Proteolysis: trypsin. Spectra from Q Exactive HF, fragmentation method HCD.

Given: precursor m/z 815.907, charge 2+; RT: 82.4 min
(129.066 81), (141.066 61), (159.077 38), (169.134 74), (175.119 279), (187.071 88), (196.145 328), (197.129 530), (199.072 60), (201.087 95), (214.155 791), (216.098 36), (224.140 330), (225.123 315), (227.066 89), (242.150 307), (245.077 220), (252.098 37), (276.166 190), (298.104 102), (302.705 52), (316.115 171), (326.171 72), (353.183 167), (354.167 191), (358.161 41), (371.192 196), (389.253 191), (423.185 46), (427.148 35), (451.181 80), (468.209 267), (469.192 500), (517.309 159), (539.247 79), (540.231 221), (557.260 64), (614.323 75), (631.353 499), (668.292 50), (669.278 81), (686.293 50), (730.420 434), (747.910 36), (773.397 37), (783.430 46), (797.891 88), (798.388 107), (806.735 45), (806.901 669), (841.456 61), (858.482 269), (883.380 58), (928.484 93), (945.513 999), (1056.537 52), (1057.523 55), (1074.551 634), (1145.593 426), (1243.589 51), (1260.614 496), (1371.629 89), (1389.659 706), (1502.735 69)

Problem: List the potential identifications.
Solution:
#1 QLEDAESQVNQLTR, 99%

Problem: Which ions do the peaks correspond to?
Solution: internal DA-CO (159.08), y1 (175.12), internal DA (187.07), internal AE (201.09), a2 (214.16), internal SQ (216.10), b2-H2O (224.14), b2-NH3 (225.12), internal ED-H2O (227.07), b2 (242.15), internal ED (245.08), y2 (276.17), internal EDA-H2O (298.10), internal EDA (316.12), b3-H2O (353.18), b3-NH3 (354.17), internal LED (358.16), b3 (371.19), y3 (389.25), b4-H2O (468.21), b4-NH3 (469.19), y4 (517.31), b5-H2O (539.25), b5-NH3 (540.23), b5 (557.26), y5-NH3 (614.32), y5 (631.35), b6-H2O (668.29), b6-NH3 (669.28), b6 (686.29), y6 (730.42), prec-H2O++ (806.90), y7-NH3 (841.46), y7 (858.48), b8-H2O (883.38), y8-NH3 (928.48), y8 (945.51), y9-H2O (1056.54), y9-NH3 (1057.52), y9 (1074.55), y10 (1145.59), y11-NH3 (1243.59), y11 (1260.61), y12 (1389.66), y13 (1502.74)

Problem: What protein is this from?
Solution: Myosin-4 (unc-54, P02566, Caenorhabditis elegans), residues 1299 to 1312.

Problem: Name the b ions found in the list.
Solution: b2, b3, b5 and b6.

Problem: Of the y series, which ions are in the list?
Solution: y1, y2, y3, y4, y5, y6, y7, y8, y9, y10, y11, y12 and y13.

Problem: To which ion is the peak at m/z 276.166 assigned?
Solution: Assignment for m/z 276.166: y2, i.e. the last 2 residues (TR), charge 1+.